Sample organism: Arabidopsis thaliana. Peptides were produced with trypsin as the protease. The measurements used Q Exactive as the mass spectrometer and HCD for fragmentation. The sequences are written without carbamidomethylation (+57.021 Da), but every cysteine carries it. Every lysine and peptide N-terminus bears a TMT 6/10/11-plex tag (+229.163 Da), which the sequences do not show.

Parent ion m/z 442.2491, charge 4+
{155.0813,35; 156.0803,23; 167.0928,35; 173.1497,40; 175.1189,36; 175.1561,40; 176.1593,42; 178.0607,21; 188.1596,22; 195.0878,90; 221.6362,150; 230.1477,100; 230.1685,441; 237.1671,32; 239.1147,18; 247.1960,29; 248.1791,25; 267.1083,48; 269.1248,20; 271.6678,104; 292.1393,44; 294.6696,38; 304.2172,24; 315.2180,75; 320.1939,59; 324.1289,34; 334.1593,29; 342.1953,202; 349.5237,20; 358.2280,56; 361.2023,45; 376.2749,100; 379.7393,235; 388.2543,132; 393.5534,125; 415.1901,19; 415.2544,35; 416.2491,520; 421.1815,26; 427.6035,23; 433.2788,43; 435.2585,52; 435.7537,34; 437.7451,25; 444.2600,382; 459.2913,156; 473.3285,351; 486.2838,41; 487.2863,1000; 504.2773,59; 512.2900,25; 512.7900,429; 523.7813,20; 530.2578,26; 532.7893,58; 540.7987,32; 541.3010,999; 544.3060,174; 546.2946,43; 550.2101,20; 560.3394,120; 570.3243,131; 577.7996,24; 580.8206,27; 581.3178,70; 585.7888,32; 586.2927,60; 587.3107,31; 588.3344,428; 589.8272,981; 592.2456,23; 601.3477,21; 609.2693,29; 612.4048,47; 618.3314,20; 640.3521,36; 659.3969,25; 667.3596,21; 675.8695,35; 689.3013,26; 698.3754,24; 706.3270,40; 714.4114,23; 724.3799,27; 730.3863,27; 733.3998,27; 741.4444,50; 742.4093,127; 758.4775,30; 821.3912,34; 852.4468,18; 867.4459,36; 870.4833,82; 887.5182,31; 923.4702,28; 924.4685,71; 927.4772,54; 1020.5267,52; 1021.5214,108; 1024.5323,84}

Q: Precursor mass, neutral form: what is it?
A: That works out to 1764.967 Da: (m/z − 1.00728) × 4.

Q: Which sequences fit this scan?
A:
- WATPGHEERPK (confident, 99%)

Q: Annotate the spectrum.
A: y1 at 376.2749, y2 at 473.3285, y2²⁺ at 237.1671, y3²⁺ at 315.2180, y4 at 758.4775, y4²⁺ at 379.7393, y5 at 887.5182, y5²⁺ at 444.2600, y6²⁺ at 512.7900, y6³⁺ at 342.1953, y7²⁺ at 541.3010, y7³⁺ at 361.2023, y8²⁺ at 589.8272, y8³⁺ at 393.5534, y9²⁺ at 640.3521, y10²⁺ at 675.8695, b1 at 416.2491, b2 at 487.2863, b3 at 588.3344, b5 at 742.4093, y3-NH3 at 612.4048, y4-NH3 at 741.4444, y5-NH3 at 870.4833, y5-H2O²⁺ at 435.2585, y6-NH3²⁺ at 504.2773, y7-NH3²⁺ at 532.7893, y8-H2O²⁺ at 580.8206, y8-NH3²⁺ at 581.3178, y10-NH3²⁺ at 667.3596, b3-H2O at 570.3243, a1 at 388.2543, a2 at 459.2913, a3 at 560.3394, a5 at 714.4114, parent-H2O⁴⁺ at 437.7451, int. PG at 155.0813, int. GH-CO at 167.0928, int. GH at 195.0878, int. HE-CO at 239.1147, int. HE at 267.1083, int. PGH at 292.1393, int. GHE at 324.1289, int. EER at 415.1901, int. PGHE at 421.1815, int. PGHEER at 706.3270, tag ion at 230.1685

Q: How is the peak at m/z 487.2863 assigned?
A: Assignment for m/z 487.2863: b2, i.e. the first 2 residues (WA), charge 1+.

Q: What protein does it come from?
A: Uncharacterized protein F15B8.20 (F15B8.20, Q9SVZ3), residues 532 to 542; the same sequence is also encoded elsewhere (other genes: 3).

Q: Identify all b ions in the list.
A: b1, b2, b3 and b5.